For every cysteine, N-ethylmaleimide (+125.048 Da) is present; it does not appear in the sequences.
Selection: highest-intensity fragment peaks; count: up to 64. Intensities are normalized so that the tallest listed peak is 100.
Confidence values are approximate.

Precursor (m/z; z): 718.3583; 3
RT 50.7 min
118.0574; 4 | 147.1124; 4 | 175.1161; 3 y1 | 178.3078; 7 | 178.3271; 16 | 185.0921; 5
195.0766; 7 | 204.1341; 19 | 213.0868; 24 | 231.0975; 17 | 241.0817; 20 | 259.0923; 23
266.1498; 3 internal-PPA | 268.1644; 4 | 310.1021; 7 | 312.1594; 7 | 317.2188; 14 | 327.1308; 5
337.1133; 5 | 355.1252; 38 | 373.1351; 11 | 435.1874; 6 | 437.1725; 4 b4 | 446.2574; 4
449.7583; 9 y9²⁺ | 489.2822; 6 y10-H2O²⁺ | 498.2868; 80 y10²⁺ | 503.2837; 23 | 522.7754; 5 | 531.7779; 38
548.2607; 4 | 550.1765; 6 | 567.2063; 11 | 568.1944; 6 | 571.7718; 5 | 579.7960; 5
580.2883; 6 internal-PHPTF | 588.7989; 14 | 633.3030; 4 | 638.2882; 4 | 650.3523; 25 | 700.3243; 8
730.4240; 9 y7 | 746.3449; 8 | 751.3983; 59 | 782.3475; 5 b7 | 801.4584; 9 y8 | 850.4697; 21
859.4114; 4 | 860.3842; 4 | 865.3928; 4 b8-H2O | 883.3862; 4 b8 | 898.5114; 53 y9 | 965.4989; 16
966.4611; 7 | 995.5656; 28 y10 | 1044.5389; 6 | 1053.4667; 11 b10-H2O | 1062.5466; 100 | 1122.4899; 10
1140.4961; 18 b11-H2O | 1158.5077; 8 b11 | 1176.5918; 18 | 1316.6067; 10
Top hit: DSPHPTFTTSSPPATNGVLAR
Estimated confidence: 90%
Modified residues: none | Precursor error: -0.8 ppm | Matched intensity: 28% | Bond coverage: 8 of 20
Apparently also in the isolation window: EENPDVTFGEIGK, 2+, precursor 717.84. Ions: y1 147.1124, y2 204.1341, b2 259.0923, y3 317.2188, b3 373.1351, y5 503.2837, y6 650.3523, y7 751.3983, y8 850.4697, y9 965.4989, y10 1062.5466, y11 1176.5918

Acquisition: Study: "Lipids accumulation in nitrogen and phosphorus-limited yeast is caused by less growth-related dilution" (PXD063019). Species listed for the study: Yarrowia lipolytica and Rhodotorula toruloides. Recorded for this sample: strain: IFO0880; material: cells; method: label-free data-dependent acquisition, Orbitrap Fusion Lumos. The digest was prepared with trypsin. Fragmentation: HCD.